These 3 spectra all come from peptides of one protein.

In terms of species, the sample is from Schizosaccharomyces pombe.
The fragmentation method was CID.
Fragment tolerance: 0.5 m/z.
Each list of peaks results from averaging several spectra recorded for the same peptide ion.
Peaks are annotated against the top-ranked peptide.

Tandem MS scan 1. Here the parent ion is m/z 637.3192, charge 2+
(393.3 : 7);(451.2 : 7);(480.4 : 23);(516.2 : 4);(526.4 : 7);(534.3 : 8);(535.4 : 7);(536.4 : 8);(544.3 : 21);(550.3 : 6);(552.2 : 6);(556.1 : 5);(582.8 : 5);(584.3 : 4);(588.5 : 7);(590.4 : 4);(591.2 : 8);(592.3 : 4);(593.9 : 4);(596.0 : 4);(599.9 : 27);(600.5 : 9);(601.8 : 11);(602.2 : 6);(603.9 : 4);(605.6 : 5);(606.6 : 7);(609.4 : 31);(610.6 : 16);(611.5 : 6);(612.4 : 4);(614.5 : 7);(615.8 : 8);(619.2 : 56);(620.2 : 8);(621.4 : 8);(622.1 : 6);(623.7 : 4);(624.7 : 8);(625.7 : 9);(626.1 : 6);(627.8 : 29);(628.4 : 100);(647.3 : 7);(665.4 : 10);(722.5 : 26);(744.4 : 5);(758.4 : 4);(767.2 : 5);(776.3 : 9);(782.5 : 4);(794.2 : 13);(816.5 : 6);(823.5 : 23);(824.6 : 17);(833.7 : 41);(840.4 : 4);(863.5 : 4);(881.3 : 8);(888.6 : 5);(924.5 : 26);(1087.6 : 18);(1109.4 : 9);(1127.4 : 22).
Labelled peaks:
* 393.3 = y3
* 480.4 = y4
* 609.4 = y5
* 722.5 = y6
* 823.5 = y7
* 924.5 = y8
* 1087.6 = y9
* 544.3 = y9++
* 451.2 = b4
* 552.2 = b5
* 665.4 = b6
* 599.9 = y10-H2O++
* 534.3 = b5-H2O
* 647.3 = b6-H2O
* 776.3 = b7-H2O
* 863.5 = b8-H2O
* 628.4 = precursor-H2O++
* 610.6 = y5 isotope
Assignment: GEYTTLESFVK
How sure: 99%
Alternatives: none close

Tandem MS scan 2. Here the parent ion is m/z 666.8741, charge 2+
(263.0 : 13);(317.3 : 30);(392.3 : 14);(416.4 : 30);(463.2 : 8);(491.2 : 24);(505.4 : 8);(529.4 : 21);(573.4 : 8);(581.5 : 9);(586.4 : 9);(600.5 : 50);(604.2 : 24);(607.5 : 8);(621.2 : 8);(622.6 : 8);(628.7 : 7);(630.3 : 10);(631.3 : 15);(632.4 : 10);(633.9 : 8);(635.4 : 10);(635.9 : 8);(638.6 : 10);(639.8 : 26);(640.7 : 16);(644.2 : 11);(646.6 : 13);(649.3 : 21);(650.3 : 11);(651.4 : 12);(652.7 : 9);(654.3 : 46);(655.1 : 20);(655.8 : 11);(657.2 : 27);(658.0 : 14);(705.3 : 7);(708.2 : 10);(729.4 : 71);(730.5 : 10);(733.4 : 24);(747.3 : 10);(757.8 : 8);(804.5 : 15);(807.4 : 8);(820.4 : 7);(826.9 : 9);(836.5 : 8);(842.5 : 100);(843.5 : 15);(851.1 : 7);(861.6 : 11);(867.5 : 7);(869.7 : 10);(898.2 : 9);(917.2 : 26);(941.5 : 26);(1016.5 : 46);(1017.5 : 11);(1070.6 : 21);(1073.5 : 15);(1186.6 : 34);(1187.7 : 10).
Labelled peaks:
* 317.3 = y3
* 416.4 = y4
* 529.4 = y5
* 600.5 = y6
* 729.4 = y7
* 842.5 = y8
* 941.5 = y9
* 1070.6 = y10
* 263.0 = b2
* 392.3 = b3
* 491.2 = b4
* 604.2 = b5
* 733.4 = b6
* 804.5 = b7
* 1016.5 = b9
* 1073.5 = b10
* 1186.6 = b11
* 586.4 = b5-H2O
* 463.2 = a4
* 705.3 = a6
* 730.5 = y7 isotope
* 843.5 = y8 isotope
* 1017.5 = b9 isotope
* 1187.7 = b11 isotope
Assignment: FDEVLEALVGLK
How sure: 99%
Alternatives: none close

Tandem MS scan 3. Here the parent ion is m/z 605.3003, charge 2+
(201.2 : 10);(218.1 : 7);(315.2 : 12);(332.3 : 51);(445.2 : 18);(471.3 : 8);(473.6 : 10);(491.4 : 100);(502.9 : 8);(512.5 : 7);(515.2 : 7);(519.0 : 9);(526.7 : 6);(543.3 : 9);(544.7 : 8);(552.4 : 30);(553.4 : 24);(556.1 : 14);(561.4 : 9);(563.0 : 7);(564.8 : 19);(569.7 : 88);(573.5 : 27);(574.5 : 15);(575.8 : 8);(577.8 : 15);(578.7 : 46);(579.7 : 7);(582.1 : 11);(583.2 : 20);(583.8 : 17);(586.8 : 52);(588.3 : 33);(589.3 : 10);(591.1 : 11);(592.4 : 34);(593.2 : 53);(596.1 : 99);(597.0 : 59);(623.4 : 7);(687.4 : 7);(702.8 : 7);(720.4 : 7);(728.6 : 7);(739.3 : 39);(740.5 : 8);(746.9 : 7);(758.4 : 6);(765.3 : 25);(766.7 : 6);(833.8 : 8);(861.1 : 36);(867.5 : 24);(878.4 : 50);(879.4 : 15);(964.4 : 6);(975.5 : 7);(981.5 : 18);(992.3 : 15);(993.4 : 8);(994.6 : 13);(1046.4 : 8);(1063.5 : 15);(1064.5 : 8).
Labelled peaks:
* 218.1 = y2
* 332.3 = y3
* 445.2 = y4
* 592.4 = y5
* 739.3 = y6
* 867.5 = y7
* 981.5 = y8
* 491.4 = y8++
* 471.3 = b4
* 765.3 = b6
* 878.4 = b7
* 1063.5 = b9
* 975.5 = b8-NH3
* 1046.4 = b9-NH3
* 201.2 = a2 or y2-NH3
* 315.2 = a3 or y3-NH3
* 596.1 = precursor-H2O++
* 879.4 = b7 isotope
* 1064.5 = b9 isotope
Assignment: DLNQM[Oxidation]FINAK
How sure: 99%
Alternatives: none close

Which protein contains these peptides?
Chromatin structure-remodeling complex subunit rsc4 (rsc4, Q09948).

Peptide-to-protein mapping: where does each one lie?
FDEVLEALVGLK (15-26), GEYTTLESFVK (202-212), DLNQMFINAK (213-222).

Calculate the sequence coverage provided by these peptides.
The coverage comes to 33 of 542 residues, or 6%.